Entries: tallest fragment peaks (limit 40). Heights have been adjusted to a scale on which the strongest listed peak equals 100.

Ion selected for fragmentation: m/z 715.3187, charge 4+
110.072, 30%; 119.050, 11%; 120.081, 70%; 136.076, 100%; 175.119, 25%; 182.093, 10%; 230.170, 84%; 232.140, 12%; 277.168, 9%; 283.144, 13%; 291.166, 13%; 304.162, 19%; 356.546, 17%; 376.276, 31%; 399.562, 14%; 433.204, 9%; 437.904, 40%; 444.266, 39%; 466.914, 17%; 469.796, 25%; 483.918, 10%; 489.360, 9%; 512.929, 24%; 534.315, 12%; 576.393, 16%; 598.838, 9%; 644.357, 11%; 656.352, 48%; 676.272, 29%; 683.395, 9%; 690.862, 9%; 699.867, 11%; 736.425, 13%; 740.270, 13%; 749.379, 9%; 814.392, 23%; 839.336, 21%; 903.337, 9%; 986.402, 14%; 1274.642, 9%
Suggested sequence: (tmt)-VN(deam)HK(tmt)EEDSC(cam)SYFYC(cam)M(ox)EER - highly likely, 95%
Modifications: a TMT 6/10/11-plex tag on the N-terminus, deamidation on N2, a TMT 6/10/11-plex tag on K4, carbamidomethylation on C9, carbamidomethylation on C14 and oxidation on M15
Formula: C115[13C]8H182N28[15N]2O42S3
Error: +2.0 ppm
Share of listed intensity explained: 78%
Cleavages seen: 12 of 17
Protein match: Murinoglobulin-1 (Mug1, P28665)
Protein's organism: Mus musculus
Fragment annotation: 175.119 -> y1 +R | 304.162 -> y2 +E | 433.204 -> y3 +E | 740.270 -> y5 +C(cam)M(ox) | 903.337 -> y6 +Y | 444.266 -> b2 +(tmt)-VN(deam) | 291.166 -> b3^2 +H | 469.796 -> b4^2 +K(tmt) | 534.315 -> b5^2 +E | 356.546 -> b5^3 | 598.838 -> b6^2 +E | 399.562 -> b6^3 | 656.352 -> b7^2 +D | 437.904 -> b7^3 | 699.867 -> b8^2 +S | 466.914 -> b8^3 | 676.272 -> y5-64 | 839.336 -> y6-64 | 986.402 -> y7-64 | 690.862 -> b8-18^2 | 814.392 -> b10-18^2 | 110.072 -> imm(H) | 120.081 -> imm(F) | 136.076 -> imm(Y) | 230.170 -> whole tag

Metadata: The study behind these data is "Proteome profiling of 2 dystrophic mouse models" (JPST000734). The sample originates from Mus musculus. The sample: strain: C57BL/6 background; material: tibialis anterior muscle; health: mixed: healthy and Duchenne muscular dystrophy models; multiplexed genotypes: wild type, mdx, mdx52 (3 mice each); fraction: IEF fraction 36. The enzyme used for digestion was trypsin. Acquisition: HCD on Q Exactive.